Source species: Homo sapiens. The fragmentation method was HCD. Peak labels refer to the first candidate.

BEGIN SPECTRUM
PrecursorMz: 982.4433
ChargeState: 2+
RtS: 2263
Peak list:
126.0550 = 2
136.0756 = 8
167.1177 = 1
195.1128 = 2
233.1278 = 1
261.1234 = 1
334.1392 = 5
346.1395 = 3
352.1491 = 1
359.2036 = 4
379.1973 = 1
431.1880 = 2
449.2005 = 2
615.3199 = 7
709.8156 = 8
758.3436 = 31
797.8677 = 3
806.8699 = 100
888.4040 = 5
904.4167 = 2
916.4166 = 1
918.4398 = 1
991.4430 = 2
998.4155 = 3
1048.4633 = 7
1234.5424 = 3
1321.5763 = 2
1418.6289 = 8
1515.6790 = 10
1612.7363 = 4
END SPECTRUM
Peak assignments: 359.2036 is y3 +PSR, 615.3199 is y5 +QQ, 904.4167 is y8 +SSD, 991.4430 is y9 +S, 1048.4633 is y10 +G, 1321.5763 is y12 +SW, 1418.6289 is y13 +P, 709.8156 is y13²⁺, 1515.6790 is y14 +P, 758.3436 is y14²⁺, 1612.7363 is y15 +P, 806.8699 is y15²⁺, 888.4040 is y16²⁺ +Y, 352.1491 is b3 +STY, 449.2005 is b4 +P, 916.4166 is b8, 1234.5424 is b12, 797.8677 is y15-H2O²⁺, 334.1392 is b3-H2O, 431.1880 is b4-H2O, 167.1177 is int(PP-CO), 195.1128 is int(PP), 233.1278 is int(YP-CO), 261.1234 is int(YP), 379.1973 is int(PPPS), 136.0756 is immonium Y
Candidate: STYPPPSWGSSSDQQPSR
P(correct): 0.99
Modifications: none | Molecular formula: C84H122N24O31 | Monoisotopic mass: 1962.8708 Da | Precursor mass error: +0.6 ppm | Explained intensity: 96% | Neutral mass: 1962.872 Da